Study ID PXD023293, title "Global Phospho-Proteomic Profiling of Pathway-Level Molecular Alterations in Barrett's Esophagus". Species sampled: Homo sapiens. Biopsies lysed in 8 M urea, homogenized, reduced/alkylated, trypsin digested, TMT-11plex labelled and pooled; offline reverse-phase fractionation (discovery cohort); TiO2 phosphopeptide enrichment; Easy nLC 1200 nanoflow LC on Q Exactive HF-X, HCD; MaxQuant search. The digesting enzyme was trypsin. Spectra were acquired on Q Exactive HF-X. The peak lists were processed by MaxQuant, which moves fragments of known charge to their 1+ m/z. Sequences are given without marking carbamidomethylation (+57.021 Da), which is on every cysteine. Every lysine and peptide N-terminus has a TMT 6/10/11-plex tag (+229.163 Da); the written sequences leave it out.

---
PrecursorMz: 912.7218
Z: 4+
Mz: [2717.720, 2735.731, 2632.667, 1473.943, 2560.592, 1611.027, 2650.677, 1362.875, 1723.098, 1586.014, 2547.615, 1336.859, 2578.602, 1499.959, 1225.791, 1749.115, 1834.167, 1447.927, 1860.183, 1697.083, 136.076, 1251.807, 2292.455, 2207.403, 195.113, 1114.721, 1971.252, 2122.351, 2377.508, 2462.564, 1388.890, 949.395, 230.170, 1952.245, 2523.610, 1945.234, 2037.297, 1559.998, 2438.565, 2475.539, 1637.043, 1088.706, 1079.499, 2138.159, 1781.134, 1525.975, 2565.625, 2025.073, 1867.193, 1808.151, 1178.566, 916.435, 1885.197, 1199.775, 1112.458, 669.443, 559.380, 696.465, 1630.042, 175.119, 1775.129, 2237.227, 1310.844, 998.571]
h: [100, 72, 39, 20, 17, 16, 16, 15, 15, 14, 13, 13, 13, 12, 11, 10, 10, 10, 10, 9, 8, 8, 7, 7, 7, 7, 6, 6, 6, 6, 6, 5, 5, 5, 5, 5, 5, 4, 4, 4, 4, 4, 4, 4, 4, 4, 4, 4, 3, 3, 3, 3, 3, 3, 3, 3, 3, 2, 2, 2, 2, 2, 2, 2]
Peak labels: 136.076 [imm. Y], 175.119 [y1], 230.170 [whole tag], 949.395 [b6], 1112.458 [b7], 2025.073 [y15], 2138.159 [y16], 2237.227 [y17]
Leading candidate: M(+15.99)PCAEDYLSVVLNQLCVLHEKTPVSDR [0.60]
Neutral mass: 3646.858 Da